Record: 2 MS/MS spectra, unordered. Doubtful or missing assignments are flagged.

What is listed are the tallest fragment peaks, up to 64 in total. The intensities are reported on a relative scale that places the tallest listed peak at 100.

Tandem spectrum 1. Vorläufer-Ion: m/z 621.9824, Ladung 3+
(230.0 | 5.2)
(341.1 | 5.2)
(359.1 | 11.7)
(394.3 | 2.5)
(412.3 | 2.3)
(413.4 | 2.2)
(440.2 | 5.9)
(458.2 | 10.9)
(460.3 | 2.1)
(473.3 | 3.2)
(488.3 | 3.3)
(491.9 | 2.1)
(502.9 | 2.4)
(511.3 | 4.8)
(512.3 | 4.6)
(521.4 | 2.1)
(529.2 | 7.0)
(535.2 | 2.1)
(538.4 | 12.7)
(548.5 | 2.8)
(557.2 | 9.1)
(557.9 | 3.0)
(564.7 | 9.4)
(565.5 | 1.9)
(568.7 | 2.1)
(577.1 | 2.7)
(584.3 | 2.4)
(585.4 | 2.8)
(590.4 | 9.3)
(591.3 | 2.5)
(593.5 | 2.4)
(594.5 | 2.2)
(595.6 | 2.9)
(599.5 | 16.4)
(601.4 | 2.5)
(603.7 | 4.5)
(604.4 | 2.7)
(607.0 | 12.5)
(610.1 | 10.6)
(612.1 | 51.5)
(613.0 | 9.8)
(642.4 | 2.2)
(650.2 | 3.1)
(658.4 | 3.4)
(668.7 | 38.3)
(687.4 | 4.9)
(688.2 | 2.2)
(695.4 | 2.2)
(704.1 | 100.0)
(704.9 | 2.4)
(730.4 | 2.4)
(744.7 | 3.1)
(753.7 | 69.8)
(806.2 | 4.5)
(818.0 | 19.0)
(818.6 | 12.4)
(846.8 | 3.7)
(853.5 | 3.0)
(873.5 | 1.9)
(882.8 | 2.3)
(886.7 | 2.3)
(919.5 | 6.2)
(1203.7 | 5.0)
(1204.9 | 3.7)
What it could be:
#1 (+57.02)-DGEVALFRPEENFKR (0.60)
#2 D(+57.02)GEVALFRPEENFKR (0.25)
#3 something unlisted (0.15)
The fragments leave the site open.
Organism: Staphylococcus aureus
What each peak is for the leading candidate: b(2)+ at 230.0, b(3)-H2O+ at 341.1, b(3)+ at 359.1, b(4)-H2O+ at 440.2, b(4)+ at 458.2, y(7)++ at 460.3, b(8)++ at 473.3, b(5)-H2O+ at 511.3, b(5)+ at 529.2, y(8)++ at 538.4, y(14)+++ at 564.7, y(9)++ at 612.1, y(10)++ at 668.7, y(11)++ at 704.1, y(12)++ at 753.7, y(13)++ at 818.0, y(7)+ at 919.5

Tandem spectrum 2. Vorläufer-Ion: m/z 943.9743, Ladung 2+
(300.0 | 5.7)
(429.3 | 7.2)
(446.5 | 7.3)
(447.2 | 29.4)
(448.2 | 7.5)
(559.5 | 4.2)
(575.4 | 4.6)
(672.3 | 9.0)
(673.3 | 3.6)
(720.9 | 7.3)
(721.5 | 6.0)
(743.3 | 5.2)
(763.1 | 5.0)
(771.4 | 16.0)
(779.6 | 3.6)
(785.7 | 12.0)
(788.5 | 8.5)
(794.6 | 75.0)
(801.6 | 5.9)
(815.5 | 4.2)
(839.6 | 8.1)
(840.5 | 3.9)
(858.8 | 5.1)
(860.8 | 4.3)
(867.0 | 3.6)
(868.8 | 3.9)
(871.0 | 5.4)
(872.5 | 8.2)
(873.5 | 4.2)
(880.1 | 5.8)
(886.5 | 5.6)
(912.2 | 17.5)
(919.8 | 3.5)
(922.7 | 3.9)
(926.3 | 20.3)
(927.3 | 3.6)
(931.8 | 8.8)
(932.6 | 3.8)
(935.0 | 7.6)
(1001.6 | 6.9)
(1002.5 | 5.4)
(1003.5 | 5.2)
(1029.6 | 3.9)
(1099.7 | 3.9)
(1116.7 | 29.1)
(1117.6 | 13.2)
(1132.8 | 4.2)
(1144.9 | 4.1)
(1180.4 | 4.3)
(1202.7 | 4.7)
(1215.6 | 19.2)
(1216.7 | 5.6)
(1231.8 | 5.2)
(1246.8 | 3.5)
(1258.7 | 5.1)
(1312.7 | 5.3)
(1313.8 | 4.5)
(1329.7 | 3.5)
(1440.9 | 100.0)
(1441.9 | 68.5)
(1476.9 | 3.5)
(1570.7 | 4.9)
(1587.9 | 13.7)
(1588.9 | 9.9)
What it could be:
#1 (+57.02)-LEM(+15.99)PQVDEAELLEGLK (0.85)
#2 something unlisted (0.15)
Mods: carbamidomethylation on the N-terminus and oxidation on M3
Elemental formula: C81H135N19O30S
Organism: Staphylococcus aureus
What each peak is: y(4)+ at 446.5, b(3)+ at 447.2, b(3)+ iso1 at 448.2, y(5)+ at 559.5, b(5)+ at 672.3, b(5)+ iso1 at 673.3, a(6)+ at 743.3, b(6)+ at 771.4, y(14)-H2O++ at 785.7, y(14)++ at 794.6, y(7)+ at 801.6, y(8)+ at 872.5, y(8)+ iso1 at 873.5, b(7)+ at 886.5, precursor-H2O++ at 935.0, y(9)+ at 1001.6, y(9)+ iso1 at 1002.5, y(10)-NH3+ at 1099.7, y(10)+ at 1116.7, y(10)+ iso1 at 1117.6, b(10)+ or y(11)+ at 1215.6, y(13)+ at 1440.9, y(13)+ iso1 at 1441.9, y(14)+ at 1587.9, y(14)+ iso1 at 1588.9

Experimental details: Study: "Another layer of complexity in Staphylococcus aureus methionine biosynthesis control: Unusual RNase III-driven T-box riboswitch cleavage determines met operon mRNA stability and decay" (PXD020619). Sample organism: Staphylococcus aureus subsp. aureus str. Newman. For digestion, trypsin was used. Fragmentation: CID. MS2 resolution: low (0.5 m/z tolerance).